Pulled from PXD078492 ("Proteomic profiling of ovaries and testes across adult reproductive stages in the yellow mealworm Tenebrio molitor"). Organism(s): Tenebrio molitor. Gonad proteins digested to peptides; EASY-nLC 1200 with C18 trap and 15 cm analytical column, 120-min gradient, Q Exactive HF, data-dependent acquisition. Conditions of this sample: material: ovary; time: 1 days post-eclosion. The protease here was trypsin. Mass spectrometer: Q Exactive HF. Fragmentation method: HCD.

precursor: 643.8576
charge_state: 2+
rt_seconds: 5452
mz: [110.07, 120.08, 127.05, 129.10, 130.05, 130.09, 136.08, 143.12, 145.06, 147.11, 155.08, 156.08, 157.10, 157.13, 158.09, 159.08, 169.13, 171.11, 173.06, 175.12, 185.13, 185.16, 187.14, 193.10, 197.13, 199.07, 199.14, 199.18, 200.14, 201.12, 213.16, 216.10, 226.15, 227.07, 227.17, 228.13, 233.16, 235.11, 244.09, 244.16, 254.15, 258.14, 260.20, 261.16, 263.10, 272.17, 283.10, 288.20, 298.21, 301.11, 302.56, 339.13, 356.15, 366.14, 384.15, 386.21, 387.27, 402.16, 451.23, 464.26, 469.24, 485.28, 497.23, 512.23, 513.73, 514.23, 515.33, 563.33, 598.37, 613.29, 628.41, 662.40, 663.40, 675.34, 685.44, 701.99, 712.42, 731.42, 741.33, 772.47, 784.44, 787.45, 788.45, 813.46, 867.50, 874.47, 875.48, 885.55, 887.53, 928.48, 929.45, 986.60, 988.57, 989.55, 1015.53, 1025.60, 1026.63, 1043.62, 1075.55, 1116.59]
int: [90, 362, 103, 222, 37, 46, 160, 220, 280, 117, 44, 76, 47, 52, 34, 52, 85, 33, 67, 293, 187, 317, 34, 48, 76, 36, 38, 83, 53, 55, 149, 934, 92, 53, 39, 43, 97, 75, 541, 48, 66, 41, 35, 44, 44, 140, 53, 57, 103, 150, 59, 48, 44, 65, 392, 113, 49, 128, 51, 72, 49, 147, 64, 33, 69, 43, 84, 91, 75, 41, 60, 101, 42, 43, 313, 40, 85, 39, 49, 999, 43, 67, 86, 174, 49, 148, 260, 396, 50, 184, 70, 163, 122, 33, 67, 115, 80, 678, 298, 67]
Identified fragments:
m/z 175.12: y1
m/z 288.20: y2
m/z 387.27: y3
m/z 515.33: y4
m/z 628.41: y5
m/z 685.44: y6
m/z 772.47: y7
m/z 885.55: y8
m/z 986.60: y9
m/z 1043.62: y10
m/z 173.06: b1
m/z 244.09: b2
m/z 301.11: b3
m/z 402.16: b4
m/z 158.09: y1-NH3
m/z 1025.60: y10-H2O
m/z 283.10: b3-H2O
m/z 384.15: b4-H2O
m/z 497.23: b5-H2O
m/z 145.06: a1
m/z 216.10: a2
m/z 143.12: int(GL-CO)
m/z 159.08: int(GT)
m/z 171.11: int(GL)
m/z 185.16: int(VL-CO)
m/z 200.14: int(QV-CO)
m/z 201.12: int(IS)
m/z 213.16: int(VL)
m/z 228.13: int(QV)
m/z 258.14: int(ISG)
Assignment: (cam)-DAGTISGLQVLR
Probability: 0.70
Could also be: D(cam)AGTISGLQVLR [0.20]
Positional isomers that this scan does not fully resolve.
Protein: Heat shock 70 kDa protein cognate 4 (GEV33_012327, A0A8J6H9Z3)
Residues: 614-625
Protein's organism: Tenebrio molitor
Measured neutral mass: 1285.701 Da